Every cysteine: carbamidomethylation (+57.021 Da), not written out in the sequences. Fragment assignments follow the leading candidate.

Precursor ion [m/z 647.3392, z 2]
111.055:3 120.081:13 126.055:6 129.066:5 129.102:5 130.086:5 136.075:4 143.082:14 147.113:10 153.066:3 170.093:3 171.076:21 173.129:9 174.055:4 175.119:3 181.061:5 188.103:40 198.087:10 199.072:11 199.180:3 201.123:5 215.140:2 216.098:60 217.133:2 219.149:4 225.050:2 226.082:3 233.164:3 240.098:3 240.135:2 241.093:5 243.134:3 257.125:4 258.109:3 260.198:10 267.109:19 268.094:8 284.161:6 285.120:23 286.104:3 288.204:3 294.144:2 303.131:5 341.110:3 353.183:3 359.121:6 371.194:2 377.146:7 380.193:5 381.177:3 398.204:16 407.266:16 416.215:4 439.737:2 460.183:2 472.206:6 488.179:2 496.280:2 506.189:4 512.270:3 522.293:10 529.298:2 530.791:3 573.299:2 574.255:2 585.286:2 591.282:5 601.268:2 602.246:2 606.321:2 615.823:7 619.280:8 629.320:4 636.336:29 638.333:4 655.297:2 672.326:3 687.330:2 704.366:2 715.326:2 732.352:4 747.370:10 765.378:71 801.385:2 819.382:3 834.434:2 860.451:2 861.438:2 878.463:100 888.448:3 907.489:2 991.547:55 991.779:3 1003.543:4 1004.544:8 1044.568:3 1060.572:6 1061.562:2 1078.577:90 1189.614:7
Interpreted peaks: 147.11 (y1), 260.20 (y2), 407.27 (y3), 522.29 (y4), 636.34 (y5), 765.38 (y6), 878.46 (y7), 439.74 (y7^2+), 991.55 (y8), 496.28 (y8^2+), 1078.58 (y9), 216.10 (b2), 303.13 (b3), 416.22 (b4), 529.30 (b5), 129.10 (y1-18), 130.09 (y1-17), 747.37 (y6-18), 860.45 (y7-18), 861.44 (y7-17), 1060.57 (y9-18), 1061.56 (y9-17), 530.79 (y9-18^2+), 198.09 (b2-18), 199.07 (b2-17), 285.12 (b3-18), 286.10 (b3-17), 398.20 (b4-18), 512.27 (b5-17), 188.10 (a2), 638.33 (p-18^2+), 173.13 (SL-28 internal), 201.12 (SL internal), 215.14 (LE-28 internal), 243.13 (LE internal), 341.11 (END-18 internal), 359.12 (END internal), 377.15 (NDF internal), 472.21 (LEND internal), 506.19 (ENDF internal), 120.08 (F immonium)
Best hit: NTSLLENDFLK, confident, 99%
Mods: none
Chemical formula: C57H92N14O20
Intensity explained: 73%
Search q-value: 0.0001
Protein: CBM20 domain-containing protein (KIW84_021965, A0A9D5B621)
Species: Pisum sativum
Precursor neutral mass: 1292.664 Da

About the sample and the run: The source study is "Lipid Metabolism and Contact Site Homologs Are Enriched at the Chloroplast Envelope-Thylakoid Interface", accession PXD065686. The sample is from Lathyrus oleraceus. Enzymatic digestion was performed using trypsin. Instrument of acquisition: Orbitrap Eclipse.